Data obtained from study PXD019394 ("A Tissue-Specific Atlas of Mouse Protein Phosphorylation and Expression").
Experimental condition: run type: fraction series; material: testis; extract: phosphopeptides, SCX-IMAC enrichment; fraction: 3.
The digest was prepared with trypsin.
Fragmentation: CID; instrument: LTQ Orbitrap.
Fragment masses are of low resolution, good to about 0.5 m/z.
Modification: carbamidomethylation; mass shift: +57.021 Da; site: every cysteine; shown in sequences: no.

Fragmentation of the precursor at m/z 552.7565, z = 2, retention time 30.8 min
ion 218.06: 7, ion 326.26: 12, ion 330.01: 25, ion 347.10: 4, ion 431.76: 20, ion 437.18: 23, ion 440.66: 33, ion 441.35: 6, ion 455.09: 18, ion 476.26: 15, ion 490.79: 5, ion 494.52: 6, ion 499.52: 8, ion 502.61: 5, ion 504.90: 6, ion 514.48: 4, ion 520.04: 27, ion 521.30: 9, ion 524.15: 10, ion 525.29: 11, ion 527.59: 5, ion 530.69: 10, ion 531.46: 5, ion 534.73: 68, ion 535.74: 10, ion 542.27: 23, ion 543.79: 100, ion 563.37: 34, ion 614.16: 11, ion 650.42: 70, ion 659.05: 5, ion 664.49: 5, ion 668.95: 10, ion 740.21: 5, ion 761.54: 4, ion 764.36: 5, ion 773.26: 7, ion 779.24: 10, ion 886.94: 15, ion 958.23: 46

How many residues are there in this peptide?
A total of 10 residues.

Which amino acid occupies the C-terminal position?
Lysine, written K.

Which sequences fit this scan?
(-17.03)-QLTESSEEAK (high, 99%)

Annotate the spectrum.
543.79,parent-18^2
650.42,y_6
958.23,b_9
563.37,y_5
440.66,y_8^2
330.01,y_3-17
437.18,b_4-18
542.27,b_5
431.76,y_8-18^2
455.09,b_4
476.26,y_4
326.26,b_3
525.29,b_5-17
524.15,b_5-18
779.24,y_7
218.06,y_2
740.21,b_7-18
347.10,y_3

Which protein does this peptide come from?
Nuclear autoantigenic sperm protein (Nasp, Q99MD9), residues 204 to 213.